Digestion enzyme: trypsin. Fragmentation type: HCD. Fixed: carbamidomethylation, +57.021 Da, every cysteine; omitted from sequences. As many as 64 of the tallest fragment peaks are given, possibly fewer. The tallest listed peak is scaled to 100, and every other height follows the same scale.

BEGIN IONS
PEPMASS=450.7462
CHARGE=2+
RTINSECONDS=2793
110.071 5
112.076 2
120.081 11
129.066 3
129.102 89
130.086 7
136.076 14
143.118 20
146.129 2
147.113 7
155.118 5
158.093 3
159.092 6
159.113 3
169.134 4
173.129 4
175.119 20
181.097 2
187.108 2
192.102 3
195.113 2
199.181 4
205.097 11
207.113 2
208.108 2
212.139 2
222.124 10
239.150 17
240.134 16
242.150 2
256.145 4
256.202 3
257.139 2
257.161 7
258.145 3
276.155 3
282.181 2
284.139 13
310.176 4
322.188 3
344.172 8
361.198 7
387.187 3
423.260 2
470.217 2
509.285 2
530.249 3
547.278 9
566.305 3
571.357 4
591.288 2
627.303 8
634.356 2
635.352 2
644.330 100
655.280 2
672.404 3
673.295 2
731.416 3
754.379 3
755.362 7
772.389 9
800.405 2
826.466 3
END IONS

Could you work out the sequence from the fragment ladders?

Converting the precursor at m/z 450.7462 (2+) to neutral mass gives 899.478 Da.

y ladder, read from the C-terminal end, beginning with water plus a proton (19.018):
y1 175.119: +156.101 = R
y2 361.198: +186.079 = W
y3 547.278: +186.080 = W
y4 644.330: +97.052 = P
y5 772.389: +128.059 = Q
MH+ minus the last y ion: 128.10 = K

Matched to KQPWWR, 899.477 Da calc.

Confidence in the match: 0.99
Interpreted peaks:
y1 175.119
y2 361.198
y3 547.278
y4 644.330
y5 772.389
b2 257.161
y1-NH3 158.093
y2-NH3 344.172
y3-NH3 530.249
y4-NH3 627.303
y5-NH3 755.362
b2-H2O 239.150
b2-NH3 240.134
int PW-CO 256.145
int PW 284.139
int PWW 470.217
immonium W 159.092